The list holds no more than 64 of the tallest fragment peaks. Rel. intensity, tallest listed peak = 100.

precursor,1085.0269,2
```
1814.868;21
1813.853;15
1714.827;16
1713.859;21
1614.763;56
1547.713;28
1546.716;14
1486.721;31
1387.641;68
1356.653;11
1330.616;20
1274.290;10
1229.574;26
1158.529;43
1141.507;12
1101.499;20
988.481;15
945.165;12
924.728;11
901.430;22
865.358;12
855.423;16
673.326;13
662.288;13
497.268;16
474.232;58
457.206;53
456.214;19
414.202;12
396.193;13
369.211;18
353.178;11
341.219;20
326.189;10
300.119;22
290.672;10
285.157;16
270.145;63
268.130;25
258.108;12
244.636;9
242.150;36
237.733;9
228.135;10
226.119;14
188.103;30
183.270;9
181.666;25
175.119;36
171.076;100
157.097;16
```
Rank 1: GEP[Oxidation]GVVGAVGTAGP[Oxidation]SGP[Oxidation]SGLP[Oxidation]GER
Confidence in the match: fair
Alternative assignments: none found
Peak assignments: y1 = 175.119, y4 = 474.232, y9 = 901.430, y10 = 988.481, y11 = 1101.499, y12 = 1158.529, y13 = 1229.574, y14 = 1330.616, y15 = 1387.641, y16 = 1486.721, y18 = 1614.763, y19 = 1713.859, b3 = 300.119, b5 = 456.214, y4-17 = 457.206, y12-17 = 1141.507, int(GV) = 157.097, int(P[Oxidation]G) = 171.076, int(VGA) = 228.135, int(GP[Oxidation]S) = 258.108, int(P[Oxidation]GV) = 270.145, int(GAVG) = 285.157, int(P[Oxidation]GVV) = 369.211, int(P[Oxidation]GVVGA) = 497.268

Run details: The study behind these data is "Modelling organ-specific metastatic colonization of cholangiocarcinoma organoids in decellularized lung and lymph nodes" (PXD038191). The sample analysed here came from Homo sapiens. Recorded for this sample: material: decellularized lung tissue. Peptides were generated by digestion with trypsin. Run on Orbitrap Fusion Lumos, fragmented with HCD.